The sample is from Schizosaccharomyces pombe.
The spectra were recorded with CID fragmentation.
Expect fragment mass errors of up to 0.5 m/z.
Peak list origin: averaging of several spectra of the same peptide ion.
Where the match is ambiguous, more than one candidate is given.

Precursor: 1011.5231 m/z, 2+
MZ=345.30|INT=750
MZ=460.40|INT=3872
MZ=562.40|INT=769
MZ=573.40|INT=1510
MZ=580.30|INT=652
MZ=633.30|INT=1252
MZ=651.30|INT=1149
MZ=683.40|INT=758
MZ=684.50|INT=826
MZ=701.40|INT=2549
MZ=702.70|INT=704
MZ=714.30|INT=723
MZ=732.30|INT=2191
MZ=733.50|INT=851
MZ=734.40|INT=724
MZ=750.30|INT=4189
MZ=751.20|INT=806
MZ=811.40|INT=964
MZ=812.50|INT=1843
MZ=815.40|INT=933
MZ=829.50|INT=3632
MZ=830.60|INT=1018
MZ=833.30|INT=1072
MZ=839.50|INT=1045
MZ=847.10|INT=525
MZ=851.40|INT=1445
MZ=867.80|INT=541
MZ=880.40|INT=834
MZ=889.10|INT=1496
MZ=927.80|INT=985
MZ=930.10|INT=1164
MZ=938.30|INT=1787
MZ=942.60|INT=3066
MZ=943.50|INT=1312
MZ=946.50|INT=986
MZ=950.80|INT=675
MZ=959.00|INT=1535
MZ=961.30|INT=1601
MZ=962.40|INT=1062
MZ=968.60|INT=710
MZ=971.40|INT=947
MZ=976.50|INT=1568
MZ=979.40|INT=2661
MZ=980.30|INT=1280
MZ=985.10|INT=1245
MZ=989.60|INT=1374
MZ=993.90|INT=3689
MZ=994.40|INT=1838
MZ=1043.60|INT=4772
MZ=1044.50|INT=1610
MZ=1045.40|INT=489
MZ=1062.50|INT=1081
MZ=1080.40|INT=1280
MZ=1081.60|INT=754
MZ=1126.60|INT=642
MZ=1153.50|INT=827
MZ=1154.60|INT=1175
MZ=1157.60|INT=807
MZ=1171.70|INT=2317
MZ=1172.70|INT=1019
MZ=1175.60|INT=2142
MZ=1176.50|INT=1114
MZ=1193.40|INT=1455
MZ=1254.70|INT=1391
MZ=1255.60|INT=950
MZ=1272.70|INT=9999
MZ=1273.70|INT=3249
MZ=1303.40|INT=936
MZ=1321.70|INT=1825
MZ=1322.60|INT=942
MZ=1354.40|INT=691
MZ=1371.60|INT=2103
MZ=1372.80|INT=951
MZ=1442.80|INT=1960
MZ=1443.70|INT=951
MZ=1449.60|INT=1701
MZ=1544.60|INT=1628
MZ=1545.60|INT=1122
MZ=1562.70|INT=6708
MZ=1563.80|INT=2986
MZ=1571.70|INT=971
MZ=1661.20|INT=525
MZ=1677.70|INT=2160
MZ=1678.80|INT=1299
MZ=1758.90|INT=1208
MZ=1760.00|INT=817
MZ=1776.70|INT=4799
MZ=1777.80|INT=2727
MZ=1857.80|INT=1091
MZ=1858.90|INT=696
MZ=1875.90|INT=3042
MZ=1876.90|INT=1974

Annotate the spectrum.
345.30 = y3 +VVK; 460.40 = y4 +D; 573.40 = y5 +I; 701.40 = y6 +Q; 829.50 = y7 +Q; 942.60 = y8 +L; 1043.60 = y9 +T; 1171.70 = y10 +Q; 1272.70 = y11 +T; 1442.80 = y13 +AV; 1571.70 = y14 +E; 867.80 = y15++ +Y; 580.30 = b5; 651.30 = b6 +A; 750.30 = b7 +V; 851.40 = b8 +T; 979.40 = b9 +Q; 1080.40 = b10 +T; 1193.40 = b11 +L; 1321.70 = b12 +Q; 1449.60 = b13 +Q; 1562.70 = b14 +I; 1677.70 = b15 +D; 1776.70 = b16 +V; 1875.90 = b17 +V; 683.40 = y6-H2O; 811.40 = y7-H2O; 812.50 = y7-NH3; 1154.60 = y10-NH3; 1254.70 = y11-H2O; 633.30 = b6-H2O; 732.30 = b7-H2O; 833.30 = b8-H2O; 1062.50 = b10-H2O; 1175.60 = b11-H2O; 1758.90 = b16-H2O; 751.20 = b7 M+1; 830.60 = y7 M+1; 943.50 = y8 M+1; 980.30 = b9 M+1; 1044.50 = y9 M+1; 1081.60 = b10 M+1; 1172.70 = y10 M+1; 1255.60 = y11-H2O M+1; 1273.70 = y11 M+1; 1322.60 = b12 M+1; 1443.70 = y13 M+1; 1563.80 = b14 M+1; 1678.80 = b15 M+1; 1760.00 = b16-H2O M+1; 1777.80 = b16 M+1; 1876.90 = b17 M+1

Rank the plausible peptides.
1) TGEYEAVTQTLQQIDVVK [0.99]